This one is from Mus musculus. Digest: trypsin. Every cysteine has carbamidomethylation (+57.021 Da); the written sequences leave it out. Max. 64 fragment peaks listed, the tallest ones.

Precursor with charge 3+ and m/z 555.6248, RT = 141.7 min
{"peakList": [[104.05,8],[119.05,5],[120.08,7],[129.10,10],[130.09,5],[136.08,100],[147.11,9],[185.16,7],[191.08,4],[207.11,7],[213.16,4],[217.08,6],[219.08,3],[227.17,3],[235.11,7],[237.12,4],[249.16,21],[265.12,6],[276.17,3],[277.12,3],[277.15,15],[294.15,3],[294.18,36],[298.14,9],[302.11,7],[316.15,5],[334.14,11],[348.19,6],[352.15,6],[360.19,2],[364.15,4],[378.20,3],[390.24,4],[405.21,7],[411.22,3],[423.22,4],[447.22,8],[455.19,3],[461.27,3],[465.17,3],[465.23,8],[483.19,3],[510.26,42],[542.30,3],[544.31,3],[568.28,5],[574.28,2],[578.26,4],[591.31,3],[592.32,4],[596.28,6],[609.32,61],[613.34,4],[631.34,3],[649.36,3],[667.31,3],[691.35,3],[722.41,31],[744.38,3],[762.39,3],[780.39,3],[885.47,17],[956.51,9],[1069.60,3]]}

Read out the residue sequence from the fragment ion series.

The precursor, m/z 555.6248 with charge state 3+, has neutral mass 1663.853 Da.

y-ion series, C-terminus onward, starting at 19.018 (water plus a proton):
y1 147.11: +128.09 = K
y2 294.18: +147.07 = F
y3 423.22: +129.04 = E
y4 510.26: +87.04 = S
y5 609.32: +99.06 = V
y6 722.41: +113.09 = L/I
y7 885.47: +163.06 = Y
y8 956.51: +71.04 = A
What remains between the final y ion and the whole peptide (MH+)? 708.35 = a gap of unknown composition

The b series goes from the N-terminus, and its starting value is a proton (1.007):
b2 219.08: +218.07 = a gap (could be A + M(+15.99), or M + S, in either order)
b4 483.19: +264.11 = a gap (could be T + Y, in either order)
b5 596.28: +113.09 = L/I
b7 780.39: +184.11 = a gap (could be A + L/I, in either order)

b 596.28 plus y 956.51 differs from the neutral mass plus two protons by 113.08 = L/I

Reading, N- to C-terminus: (218.07 Da)(264.11 Da)LLAYLVSEFK (unresolved stretches are given as masses). L is written for L/I.

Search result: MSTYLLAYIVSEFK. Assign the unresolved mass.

218.07: MS, 218.073 by calculation
264.11: TY, 264.111 by calculation
The peptide's calculated mass is 1663.853 Da.

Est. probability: 99%
Ions assigned:
147.11  y_1 +K
294.18  y_2 +F
423.22  y_3 +E
510.26  y_4 +S
609.32  y_5 +V
722.41  y_6 +I
885.47  y_7 +Y
956.51  y_8 +A
219.08  b_2 +MS
483.19  b_4 +TY
596.28  b_5 +L
780.39  b_7 +LA
129.10  y_1-H2O
130.09  y_1-NH3
276.17  y_2-H2O
277.15  y_2-NH3
405.21  y_3-H2O
591.31  y_5-H2O
302.11  b_3-H2O
578.26  b_5-H2O
691.35  b_6-H2O
762.39  b_7-H2O
191.08  a_2
455.19  a_4
568.28  a_5
185.16  int IV-CO
207.11  int AY-CO
213.16  int IV
217.08  int SE
227.17  int LL
235.11  int AY
237.12  int TY-CO
265.12  int TY
298.14  int VSE-H2O
316.15  int VSE
334.14  int STY-H2O
348.19  int LAY
352.15  int STY
360.19  int TYL-H2O
364.15  int SEF
378.20  int TYL
390.24  int YLL
461.27  int YLLA
465.23  int STYL
104.05  immonium M
120.08  immonium F
136.08  immonium Y